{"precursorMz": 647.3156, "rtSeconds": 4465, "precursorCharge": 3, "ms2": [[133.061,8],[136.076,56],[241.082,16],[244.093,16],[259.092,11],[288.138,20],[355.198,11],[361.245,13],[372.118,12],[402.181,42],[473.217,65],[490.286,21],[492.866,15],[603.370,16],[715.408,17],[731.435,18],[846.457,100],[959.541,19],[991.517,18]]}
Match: MK(fo)NAYEESLDQLETLK
Reliability: fair
Lower-ranked matches: (fo)-MKNAYEESLDQLETLK [speculative]
Positional isomers that this scan does not fully resolve.
Species: Mus musculus
Peaks accounted for for the leading candidate: 361.245: y3, 490.286: y4, 603.370: y5, 731.435: y6, 846.457: y7, 959.541: y8, 288.138: b2, 402.181: b3, 473.217: b4, 241.082: EE-H2O internal, 244.093: DQ internal, 259.092: EE internal, 136.076: imm(Y)

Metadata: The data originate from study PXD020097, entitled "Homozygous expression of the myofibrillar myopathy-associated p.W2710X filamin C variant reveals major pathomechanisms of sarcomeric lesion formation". Sample origin: Mus musculus. Conditions of this sample: material: soleus muscle fiber sarcoplasm, laser-microdissected; extract: tryptic digest. Peptides were generated by digestion with trypsin. Spectrometer: Q Exactive.